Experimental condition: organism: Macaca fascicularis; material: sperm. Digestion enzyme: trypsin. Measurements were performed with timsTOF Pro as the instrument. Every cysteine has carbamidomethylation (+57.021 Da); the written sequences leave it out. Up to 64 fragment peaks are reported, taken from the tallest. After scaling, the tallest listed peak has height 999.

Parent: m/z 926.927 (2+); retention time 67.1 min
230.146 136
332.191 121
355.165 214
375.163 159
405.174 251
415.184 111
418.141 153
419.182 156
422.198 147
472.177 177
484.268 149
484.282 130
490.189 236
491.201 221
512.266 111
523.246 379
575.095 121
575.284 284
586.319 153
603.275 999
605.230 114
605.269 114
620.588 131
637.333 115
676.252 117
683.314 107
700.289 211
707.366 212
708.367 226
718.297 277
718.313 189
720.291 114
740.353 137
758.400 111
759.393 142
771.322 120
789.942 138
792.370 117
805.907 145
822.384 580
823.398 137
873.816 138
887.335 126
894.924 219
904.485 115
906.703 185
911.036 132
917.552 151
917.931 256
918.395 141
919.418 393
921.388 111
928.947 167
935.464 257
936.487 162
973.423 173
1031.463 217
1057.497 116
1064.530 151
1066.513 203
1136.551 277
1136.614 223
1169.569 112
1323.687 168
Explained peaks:
ion	m/z
y3	422.198
y4	523.246
y6	707.366
y7	822.384
y8	935.464
y9	1064.530
b3	375.163
b4	490.189
b5	603.275
b6	718.313
b8	918.395
b9	1031.463
y2-CH4SO	230.146
y3-NH3	405.174
y7-CH4SO	758.400
b4-H2O	472.177
b6-H2O	700.289
b7-H2O	771.322
a5	575.284
prec-CH4SO(2+)	894.924
prec-H2O(2+)	917.931
Matches:
1. CLTDLDAEIDALTQM[+15.9949]K	secure, 99%
Modifications: oxidation on M15; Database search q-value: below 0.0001; Neutral mass: 1851.839 Da; Residues the ladder does not order: C1-T3, A11-L12, Q14-K16